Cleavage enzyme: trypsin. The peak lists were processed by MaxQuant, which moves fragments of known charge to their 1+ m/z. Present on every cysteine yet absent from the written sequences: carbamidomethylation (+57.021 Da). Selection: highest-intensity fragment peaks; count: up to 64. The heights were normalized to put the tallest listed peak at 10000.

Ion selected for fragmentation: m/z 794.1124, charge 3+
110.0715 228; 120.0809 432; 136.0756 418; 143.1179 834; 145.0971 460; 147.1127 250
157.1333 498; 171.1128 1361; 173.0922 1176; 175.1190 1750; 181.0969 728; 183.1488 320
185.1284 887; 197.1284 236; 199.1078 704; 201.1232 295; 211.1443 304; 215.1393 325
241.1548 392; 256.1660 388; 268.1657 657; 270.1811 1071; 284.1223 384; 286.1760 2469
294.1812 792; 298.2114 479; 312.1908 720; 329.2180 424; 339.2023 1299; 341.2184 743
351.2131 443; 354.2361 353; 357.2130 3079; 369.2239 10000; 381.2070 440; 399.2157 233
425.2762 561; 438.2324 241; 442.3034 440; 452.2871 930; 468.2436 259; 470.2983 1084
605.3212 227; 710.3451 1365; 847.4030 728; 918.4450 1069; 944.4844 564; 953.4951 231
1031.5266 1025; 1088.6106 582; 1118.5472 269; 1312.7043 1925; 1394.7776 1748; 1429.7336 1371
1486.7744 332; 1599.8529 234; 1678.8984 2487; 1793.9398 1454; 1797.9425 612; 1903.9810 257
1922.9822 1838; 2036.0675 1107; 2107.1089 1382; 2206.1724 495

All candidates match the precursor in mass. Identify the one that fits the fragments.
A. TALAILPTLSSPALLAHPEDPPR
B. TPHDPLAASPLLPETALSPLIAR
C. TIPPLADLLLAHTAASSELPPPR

The answer is A. The matched b and y ions number 14 for A, 3 for B and 6 for C.

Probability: 0.99
Ions assigned:
mz,ion
369.2239,y3
357.2130,b4
286.1760,b3
1312.7043,y12
175.1190,y1
710.3451,y6
171.1128,int(PT-28)
339.2023,b4-18
173.0922,b2
470.2983,b5
918.4450,y8
1031.5266,y9
452.2871,b5-18
185.1284,int(AL)
294.1812,int(LPT-18)
847.4030,y7
181.0969,int(PT-18)
312.1908,int(LPT)
199.1078,int(PT)
268.1657,b3-18
1797.9425,y17
425.2762,int(ILPT)
157.1333,int(AL-28)
298.2114,int(LAI)
145.0971,a2
351.2131,y3-18
442.3034,a5
329.2180,a4
256.1660,int(ALA)
1486.7744,y14
215.1393,int(TL)
183.1488,int(LP-28)
211.1443,int(LP)
201.1232,int(LS)
197.1284,int(TL-18)
1599.8529,y15
110.0715,H immonium